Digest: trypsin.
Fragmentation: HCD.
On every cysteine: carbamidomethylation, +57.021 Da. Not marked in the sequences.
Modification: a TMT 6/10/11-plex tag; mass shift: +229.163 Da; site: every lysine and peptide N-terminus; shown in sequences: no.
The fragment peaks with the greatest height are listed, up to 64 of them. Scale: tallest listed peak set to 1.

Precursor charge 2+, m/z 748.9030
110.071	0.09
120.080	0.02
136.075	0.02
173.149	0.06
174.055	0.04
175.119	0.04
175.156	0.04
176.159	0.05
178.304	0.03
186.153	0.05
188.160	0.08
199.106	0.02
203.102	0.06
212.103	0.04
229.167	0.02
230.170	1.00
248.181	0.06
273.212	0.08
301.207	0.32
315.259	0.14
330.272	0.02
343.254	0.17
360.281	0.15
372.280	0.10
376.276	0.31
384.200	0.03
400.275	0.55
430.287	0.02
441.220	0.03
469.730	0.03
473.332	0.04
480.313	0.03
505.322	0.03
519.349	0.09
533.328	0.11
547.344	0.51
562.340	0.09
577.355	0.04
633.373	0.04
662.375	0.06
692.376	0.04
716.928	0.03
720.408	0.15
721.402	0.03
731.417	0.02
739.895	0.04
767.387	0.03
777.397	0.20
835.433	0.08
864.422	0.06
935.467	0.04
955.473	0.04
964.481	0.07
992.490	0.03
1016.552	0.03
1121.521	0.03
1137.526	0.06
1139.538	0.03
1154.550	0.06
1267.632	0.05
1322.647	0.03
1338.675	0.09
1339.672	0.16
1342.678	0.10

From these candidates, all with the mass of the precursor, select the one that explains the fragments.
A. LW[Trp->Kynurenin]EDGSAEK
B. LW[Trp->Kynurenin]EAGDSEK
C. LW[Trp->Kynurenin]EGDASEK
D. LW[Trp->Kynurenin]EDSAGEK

Result: D, LW[Trp->Kynurenin]EDSAGEK. The b and y ion matches total 12 for A, 10 for B, 10 for C and 16 for D.

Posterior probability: 90%
Identified fragments:
| m/z | ion |
|---|---|
| 230.170 | intact tag |
| 376.276 | y1+ |
| 777.397 | b4+ |
| 343.254 | b1+ |
| 720.408 | y5+ |
| 315.259 | a1+ |
| 533.328 | b2+ |
| 562.340 | y3+ |
| 835.433 | y6+ |
| 964.481 | y7+ |
| 1154.550 | y8+ |
| 662.375 | b3+ |
| 1137.526 | y8-NH3+ |
| 864.422 | b5+ |
| 633.373 | y4+ |
| 739.895 | precursor-H2O++ |
| 935.467 | b6+ |
| 1121.521 | b8+ |
| 505.322 | y2+ |
| 992.490 | b7+ |